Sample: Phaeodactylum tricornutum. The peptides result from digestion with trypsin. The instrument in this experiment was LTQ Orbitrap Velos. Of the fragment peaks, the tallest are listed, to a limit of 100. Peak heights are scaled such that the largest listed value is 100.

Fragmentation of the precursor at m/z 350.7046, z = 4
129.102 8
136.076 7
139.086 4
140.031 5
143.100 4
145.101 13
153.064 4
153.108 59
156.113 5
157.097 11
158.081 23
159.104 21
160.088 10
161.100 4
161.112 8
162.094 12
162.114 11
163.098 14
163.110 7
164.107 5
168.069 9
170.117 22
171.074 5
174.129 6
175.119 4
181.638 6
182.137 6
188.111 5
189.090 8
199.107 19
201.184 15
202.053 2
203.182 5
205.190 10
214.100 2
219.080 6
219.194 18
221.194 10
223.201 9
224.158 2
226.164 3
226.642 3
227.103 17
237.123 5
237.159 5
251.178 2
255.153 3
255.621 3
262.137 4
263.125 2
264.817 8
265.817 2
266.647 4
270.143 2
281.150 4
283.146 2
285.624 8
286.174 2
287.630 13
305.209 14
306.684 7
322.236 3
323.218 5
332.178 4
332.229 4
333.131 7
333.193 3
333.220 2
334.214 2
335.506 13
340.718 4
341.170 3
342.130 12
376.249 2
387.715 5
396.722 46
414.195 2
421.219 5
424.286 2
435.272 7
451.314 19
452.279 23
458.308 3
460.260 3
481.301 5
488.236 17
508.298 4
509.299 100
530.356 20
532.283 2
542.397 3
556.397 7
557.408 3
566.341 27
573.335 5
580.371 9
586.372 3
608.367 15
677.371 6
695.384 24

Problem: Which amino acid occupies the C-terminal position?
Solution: Lysine [K].

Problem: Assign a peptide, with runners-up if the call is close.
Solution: [iTRAQ8plex]-FGVPEDK[iTRAQ8plex]
ID confidence: 0.99

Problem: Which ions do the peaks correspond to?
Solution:
mz,ion
509.299,b2
396.722,y4^2
566.341,y2
695.384,y3
452.279,b1
451.314,y1
608.367,b3
305.209,intact tag
342.130,int. PED
580.371,a3
677.371,y3-18
387.715,y4-18^2
481.301,a2
226.164,y1^2
424.286,a1

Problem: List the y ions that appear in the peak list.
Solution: y1, y2, y3 and y4.

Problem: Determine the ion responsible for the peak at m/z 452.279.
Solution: At m/z 452.279: b1, corresponding to the first residue (F), charge 1+.